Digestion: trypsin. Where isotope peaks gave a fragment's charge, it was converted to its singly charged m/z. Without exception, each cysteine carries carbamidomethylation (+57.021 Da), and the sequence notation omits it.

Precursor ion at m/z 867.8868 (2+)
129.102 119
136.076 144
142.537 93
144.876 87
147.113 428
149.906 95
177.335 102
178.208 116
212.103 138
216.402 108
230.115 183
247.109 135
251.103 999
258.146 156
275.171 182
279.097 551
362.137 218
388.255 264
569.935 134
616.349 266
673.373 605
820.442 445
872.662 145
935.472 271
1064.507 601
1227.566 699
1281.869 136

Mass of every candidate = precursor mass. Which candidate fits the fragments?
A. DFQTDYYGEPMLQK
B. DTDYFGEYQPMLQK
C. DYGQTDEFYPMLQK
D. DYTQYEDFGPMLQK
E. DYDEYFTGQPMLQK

D - DYTQYEDFGPMLQK. Matched b and y ions: 4 for A, 4 for B, 5 for C, 10 for D and 5 for E.

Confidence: firm
Ion assignments: 129.102 is y1-H2O | 136.076 is immonium Y | 147.113 is y1 | 212.103 is int. TQ-H2O | 230.115 is int. TQ | 251.103 is a2 | 258.146 is y2-NH3 | 275.171 is y2 | 279.097 is b2 | 362.137 is b3-H2O | 388.255 is y3 | 616.349 is y5 | 673.373 is y6 | 820.442 is y7 | 935.472 is y8 | 1064.507 is y9 | 1227.566 is y10